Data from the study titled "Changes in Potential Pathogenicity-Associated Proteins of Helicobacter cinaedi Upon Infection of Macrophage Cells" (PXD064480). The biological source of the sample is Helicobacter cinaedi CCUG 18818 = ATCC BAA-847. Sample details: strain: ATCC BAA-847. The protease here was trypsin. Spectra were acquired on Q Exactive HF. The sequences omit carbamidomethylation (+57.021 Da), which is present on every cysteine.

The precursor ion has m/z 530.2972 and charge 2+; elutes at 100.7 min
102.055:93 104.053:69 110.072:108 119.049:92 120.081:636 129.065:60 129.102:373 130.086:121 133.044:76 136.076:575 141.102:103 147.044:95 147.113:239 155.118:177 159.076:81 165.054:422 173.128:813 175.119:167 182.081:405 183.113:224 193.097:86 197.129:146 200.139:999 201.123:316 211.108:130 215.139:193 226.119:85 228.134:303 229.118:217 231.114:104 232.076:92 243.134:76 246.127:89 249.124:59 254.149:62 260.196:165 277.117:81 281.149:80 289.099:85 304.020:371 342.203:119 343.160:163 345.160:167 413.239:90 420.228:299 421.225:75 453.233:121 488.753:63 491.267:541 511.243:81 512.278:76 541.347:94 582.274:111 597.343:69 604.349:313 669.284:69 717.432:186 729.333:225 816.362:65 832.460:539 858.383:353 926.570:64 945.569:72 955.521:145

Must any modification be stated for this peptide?
None.

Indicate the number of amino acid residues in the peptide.
A total of 9 residues.

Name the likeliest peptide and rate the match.
NLDLIACLK
Conf.: 99%

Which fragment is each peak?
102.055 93 n/a
104.053 69 n/a
110.072 108 n/a
119.049 92 n/a
120.081 636 n/a
129.065 60 n/a
129.102 373 y1-H2O
130.086 121 y1-NH3
133.044 76 imm(C(cam))
136.076 575 n/a
141.102 103 n/a
147.044 95 n/a
147.113 239 y1
155.118 177 n/a
159.076 81 n/a
165.054 422 n/a
173.128 813 n/a
175.119 167 n/a
182.081 405 n/a
183.113 224 n/a
193.097 86 n/a
197.129 146 n/a
200.139 999 a2
201.123 316 n/a
211.108 130 b2-NH3
215.139 193 n/a
226.119 85 n/a
228.134 303 b2
229.118 217 n/a
231.114 104 n/a
232.076 92 n/a
243.134 76 n/a
246.127 89 n/a
249.124 59 n/a
254.149 62 n/a
260.196 165 y2
277.117 81 n/a
281.149 80 n/a
289.099 85 n/a
304.020 371 n/a
342.203 119 internal LDL
343.160 163 b3
345.160 167 internal IAC
413.239 90 internal DLIA
420.228 299 y3
421.225 75 n/a
453.233 121 n/a
488.753 63 n/a
491.267 541 y4
511.243 81 n/a
512.278 76 n/a
541.347 94 n/a
582.274 111 n/a
597.343 69 n/a
604.349 313 y5
669.284 69 n/a
717.432 186 y6
729.333 225 n/a
816.362 65 n/a
832.460 539 y7
858.383 353 n/a
926.570 64 n/a
945.569 72 n/a
955.521 145 n/a

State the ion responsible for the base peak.
Assignment for m/z 200.139: a2, i.e. the first 2 residues (NL), charge 1+, minus CO.

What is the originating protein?
Laccase domain-containing protein (HCBAA847_0637, A0AAI8MM75), residues 229 to 237.

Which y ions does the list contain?
y1, y2, y3, y4, y5, y6 and y7.